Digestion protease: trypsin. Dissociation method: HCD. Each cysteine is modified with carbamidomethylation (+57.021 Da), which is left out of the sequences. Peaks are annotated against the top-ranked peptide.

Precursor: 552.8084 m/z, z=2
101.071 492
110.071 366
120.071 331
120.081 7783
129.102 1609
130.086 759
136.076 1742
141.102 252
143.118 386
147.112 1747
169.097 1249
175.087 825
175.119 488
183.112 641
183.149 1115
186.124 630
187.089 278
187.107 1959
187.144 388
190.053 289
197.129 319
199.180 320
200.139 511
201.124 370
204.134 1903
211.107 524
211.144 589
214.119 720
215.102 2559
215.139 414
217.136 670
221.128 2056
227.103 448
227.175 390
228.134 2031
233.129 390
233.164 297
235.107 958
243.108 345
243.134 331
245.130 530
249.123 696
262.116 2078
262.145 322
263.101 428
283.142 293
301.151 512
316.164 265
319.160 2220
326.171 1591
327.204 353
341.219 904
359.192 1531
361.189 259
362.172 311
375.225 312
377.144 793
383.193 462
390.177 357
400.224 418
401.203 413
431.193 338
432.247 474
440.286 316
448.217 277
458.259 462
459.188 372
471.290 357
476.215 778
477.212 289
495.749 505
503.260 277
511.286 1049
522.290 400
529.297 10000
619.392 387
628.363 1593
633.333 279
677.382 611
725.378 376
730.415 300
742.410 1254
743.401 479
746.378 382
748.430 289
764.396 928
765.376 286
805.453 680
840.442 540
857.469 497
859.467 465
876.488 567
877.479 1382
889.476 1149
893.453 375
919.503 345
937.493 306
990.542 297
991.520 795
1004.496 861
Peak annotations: 101.07 = immonium Q, 120.08 = immonium F, 129.10 = y1-H2O+, 130.09 = y1-NH3+, 147.11 = y1+, 200.14 = a2+, 211.11 = b2-NH3+, 228.13 = b2+, 341.22 = b3+, 375.23 = y3+, 390.18 = internal NQF, 503.26 = internal INQF, 522.29 = y4+, 633.33 = y5-NH3+, 746.38 = y6-H2O+, 764.40 = y6+, 859.47 = y7-H2O+, 877.48 = y7+, 991.52 = y8+
Candidates:
1) ININQFIDK | firm, 99%
Cleavages seen: 6 of 8
Cleavage: one end was not made by the enzyme